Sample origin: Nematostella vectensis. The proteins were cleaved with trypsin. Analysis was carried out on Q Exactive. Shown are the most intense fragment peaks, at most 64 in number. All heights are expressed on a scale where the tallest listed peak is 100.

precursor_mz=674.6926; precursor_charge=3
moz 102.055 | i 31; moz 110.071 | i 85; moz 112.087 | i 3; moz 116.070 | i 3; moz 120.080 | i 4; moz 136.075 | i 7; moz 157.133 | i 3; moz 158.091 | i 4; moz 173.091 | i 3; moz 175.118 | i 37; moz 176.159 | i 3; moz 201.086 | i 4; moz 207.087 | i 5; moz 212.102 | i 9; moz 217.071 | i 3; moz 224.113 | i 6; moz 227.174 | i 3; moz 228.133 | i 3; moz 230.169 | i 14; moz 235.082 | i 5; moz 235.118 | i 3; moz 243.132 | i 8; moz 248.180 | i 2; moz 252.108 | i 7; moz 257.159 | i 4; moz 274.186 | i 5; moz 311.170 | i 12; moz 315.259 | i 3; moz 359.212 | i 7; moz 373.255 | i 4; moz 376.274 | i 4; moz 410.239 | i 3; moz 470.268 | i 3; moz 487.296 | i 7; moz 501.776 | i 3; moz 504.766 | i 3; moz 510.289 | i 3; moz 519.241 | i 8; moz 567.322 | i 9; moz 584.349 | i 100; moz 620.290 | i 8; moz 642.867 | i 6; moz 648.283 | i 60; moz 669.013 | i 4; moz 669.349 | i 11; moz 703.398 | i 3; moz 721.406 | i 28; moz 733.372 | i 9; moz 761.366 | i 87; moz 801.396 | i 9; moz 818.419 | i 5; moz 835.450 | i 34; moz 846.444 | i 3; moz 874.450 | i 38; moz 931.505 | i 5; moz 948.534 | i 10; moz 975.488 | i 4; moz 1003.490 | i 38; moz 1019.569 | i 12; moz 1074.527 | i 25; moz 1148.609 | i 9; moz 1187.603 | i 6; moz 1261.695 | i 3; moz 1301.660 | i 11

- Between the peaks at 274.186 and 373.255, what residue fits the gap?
  Taking the difference yields 99.069, in agreement with valine (V), residue mass 99.068.

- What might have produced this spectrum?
  [+229.1629]-EC[+57.0215]ELLEALNHPNVVR [99%]

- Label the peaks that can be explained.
  immonium E 102.055, immonium H 110.071, immonium R-NH3 112.087, y1-NH3 158.091, internal-EA-CO 173.091, y1 175.118, internal-EA 201.086, internal-PN 212.102, internal-NH-CO 224.113, internal-LL 227.174, internal-LN 228.133, intact tag 230.169, internal-HP 235.118, internal-EL 243.132, internal-NH 252.108, y2-NH3 257.159, y2 274.186, internal-PNV 311.170, b1 359.212, y3 373.255, internal-PNVV 410.239, y4-NH3 470.268, y4 487.296, y9-NH3++ 501.776, y9++ 510.289, b2 519.241, y5-NH3 567.322, y5 584.349, a3 620.290, b3 648.283, precursor-NH3+++ 669.013, y6 721.406, a4 733.372, b4 761.366, y7-NH3 818.419, y7 835.450, b5 874.450, y8-NH3 931.505, y8 948.534, b6 1003.490, y9 1019.569, b7 1074.527, y10 1148.609, b8 1187.603, y11 1261.695, b9 1301.660